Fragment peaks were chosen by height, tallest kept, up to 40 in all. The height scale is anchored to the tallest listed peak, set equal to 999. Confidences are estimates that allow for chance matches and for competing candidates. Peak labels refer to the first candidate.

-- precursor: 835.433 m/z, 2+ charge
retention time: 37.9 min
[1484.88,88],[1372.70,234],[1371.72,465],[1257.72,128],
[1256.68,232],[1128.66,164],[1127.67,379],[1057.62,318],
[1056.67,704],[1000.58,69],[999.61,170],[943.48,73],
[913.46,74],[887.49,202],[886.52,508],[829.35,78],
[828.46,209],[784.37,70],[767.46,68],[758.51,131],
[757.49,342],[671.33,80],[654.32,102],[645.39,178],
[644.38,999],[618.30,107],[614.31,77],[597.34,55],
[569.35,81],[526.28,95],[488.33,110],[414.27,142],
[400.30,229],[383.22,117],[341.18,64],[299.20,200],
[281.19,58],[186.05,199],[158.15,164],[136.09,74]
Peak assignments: 400.30 [y3], 644.38 [y5], 757.49 [y6], 886.52 [y7], 999.61 [y8], 1056.67 [y9], 1127.67 [y10], 1256.68 [y11], 1371.72 [y12], 1484.88 [y13], 186.05 [b2], 299.20 [b3], 414.27 [b4], 614.31 [b6], 671.33 [b7], 784.37 [b8], 913.46 [b9], 383.22 [y3-17], 281.19 [b3-18], 526.28 [b5-17], 597.34 [b6-17], 654.32 [b7-17], 767.46 [b8-17], 158.15 [a2 or y1-17], 645.39 [y5 13C], 758.51 [y6 13C], 887.49 [y7 13C], 1000.58 [y8 13C], 1057.62 [y9 13C], 1128.66 [y10 13C], 1257.72 [y11 13C], 1372.70 [y12 13C]
Candidate: NALDEAGIEIPFPQR (prob. 0.99)
PTMs: none; Theoretical neutral mass: 1668.8471 Da; Share of listed intensity explained: 90%; Backbone bonds with an ion: 10 of 14; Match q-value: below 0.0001; Protein: MscS Mechanosensitive ion channel (Nmar_0971, A9A2F6); Protein positions: 251-265; Observed mass: 1668.851 Da

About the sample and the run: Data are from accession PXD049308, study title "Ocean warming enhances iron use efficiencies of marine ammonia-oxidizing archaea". The biological material was derived from Nitrosopumilus maritimus SCM1. Sample details: strain: SCM1; material: whole cells; medium: trace metal clean medium with 1 mM ammonia. The digesting enzyme was trypsin. The data come from Orbitrap Fusion. MS2 resolution: low (0.5 m/z tolerance).